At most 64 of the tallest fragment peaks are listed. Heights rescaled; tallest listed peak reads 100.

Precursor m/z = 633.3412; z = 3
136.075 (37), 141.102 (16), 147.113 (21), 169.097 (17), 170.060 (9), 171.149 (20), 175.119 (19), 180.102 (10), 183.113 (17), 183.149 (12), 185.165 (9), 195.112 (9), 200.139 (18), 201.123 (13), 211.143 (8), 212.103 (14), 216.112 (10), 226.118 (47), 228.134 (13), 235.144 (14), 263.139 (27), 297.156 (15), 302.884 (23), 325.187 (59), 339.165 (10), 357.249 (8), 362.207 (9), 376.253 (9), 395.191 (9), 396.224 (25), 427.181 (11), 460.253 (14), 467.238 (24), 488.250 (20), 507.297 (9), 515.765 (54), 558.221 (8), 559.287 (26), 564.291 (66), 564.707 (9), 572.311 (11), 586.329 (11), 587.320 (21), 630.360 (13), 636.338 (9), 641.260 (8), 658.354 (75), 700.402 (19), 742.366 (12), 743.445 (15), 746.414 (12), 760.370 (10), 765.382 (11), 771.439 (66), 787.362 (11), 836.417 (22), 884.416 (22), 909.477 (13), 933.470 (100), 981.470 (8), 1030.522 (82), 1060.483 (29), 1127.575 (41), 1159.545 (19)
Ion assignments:
y1 +K	147.113
y3 +TK	376.253
y4 +M	507.297
y5 +E	636.338
y6 +E	765.382
y7 +A	836.417
y8 +P	933.470
y8^2	467.238
y9 +P	1030.522
y9^2	515.765
y10 +P	1127.575
y10^2	564.291
b2 +AP	169.097
b3 +Q	297.156
b4 +V	396.224
b5 +Y	559.287
b6 +V	658.354
b7 +L	771.439
a2	141.102
a6	630.360
a7	743.445
internal LP-CO	183.149
internal PP	195.112
internal QV-CO	200.139
internal LP	211.143
internal PQ	226.118
internal QV	228.134
internal VY-CO	235.144
internal VY	263.139
internal PQV	325.187
internal VYV	362.207
internal PPAE	395.191
internal PAEE	427.181
internal PQVY	488.250
internal PAEEM	558.221
internal PQVYV	587.320
internal PQVYVL	700.402
immonium Y	136.075
Peptide matches: {"APQVYVLPPPAEEMTKK": 0.99}
Molecular formula: C87H140N20O25S; Theoretical neutral mass: 1897.0019 Da; Precursor mass error: -0.1 ppm; Bonds covered: 14 of 16; Order not fixed by the main ion series: A1-P2, T15-K16

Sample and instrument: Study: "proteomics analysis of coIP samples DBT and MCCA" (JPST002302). Species: Mus musculus. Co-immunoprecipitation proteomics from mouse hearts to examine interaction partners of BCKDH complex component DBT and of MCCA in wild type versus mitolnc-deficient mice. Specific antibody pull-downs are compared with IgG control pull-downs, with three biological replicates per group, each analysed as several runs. enzyme=trypsin. Run on Q Exactive, fragmented with HCD.